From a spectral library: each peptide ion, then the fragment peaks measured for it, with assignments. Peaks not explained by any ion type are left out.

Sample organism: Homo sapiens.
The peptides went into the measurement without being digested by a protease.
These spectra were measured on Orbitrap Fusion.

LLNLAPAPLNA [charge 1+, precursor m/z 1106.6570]
141.101 72 internal AP-28
169.097 124 internal AP
183.149 202 internal PL-28
185.128 32 internal LA
186.087 30 y2-18
199.180 68 a2
200.139 57 internal LN-28
204.098 107 y2
211.144 166 internal PL
227.175 79 b2
228.134 205 internal LN
240.134 43 internal APA
266.150 43 internal PAP
282.181 37 internal LAP
299.172 127 y3-18
317.183 39 y3
325.187 114 internal PLN
341.219 257 b3
379.234 81 internal PAPL
412.256 133 internal LNLA
414.235 628 y4
426.309 37 a4
454.302 51 b4
485.270 54 y5
493.277 57 internal PAPLN
525.340 62 b5
565.299 34 y6-17
582.325 999 y6
653.364 152 y7
676.401 41 b7-17
693.429 229 b7
903.564 71 b9
1017.610 108 b10
1089.631 124 parent-17
Probability correct: 99%